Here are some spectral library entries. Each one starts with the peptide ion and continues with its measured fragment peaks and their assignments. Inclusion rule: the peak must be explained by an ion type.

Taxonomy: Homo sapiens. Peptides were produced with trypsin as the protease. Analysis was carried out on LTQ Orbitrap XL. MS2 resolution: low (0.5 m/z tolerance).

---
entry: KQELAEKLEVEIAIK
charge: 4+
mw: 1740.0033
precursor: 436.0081
mzs: [222.70,260.21,285.92,331.29,386.27,444.41,445.43,471.24,499.40,535.57,573.48,577.52,585.15,586.47,622.23,649.75,672.55,706.30]
intensities: [13,7,7,33,13,58,12,13,11,70,12,7,100,20,22,91,17,10]
label: ["y4^2","y2","b5^2","y3","b3","y4","y4 iso1","b12^3 or b8^2","b4","b9^2","y5","y10-H2O^2","b10^2","y10^2","y11^2","b11^2","y6","b12^2"]
Est. probability: 0.99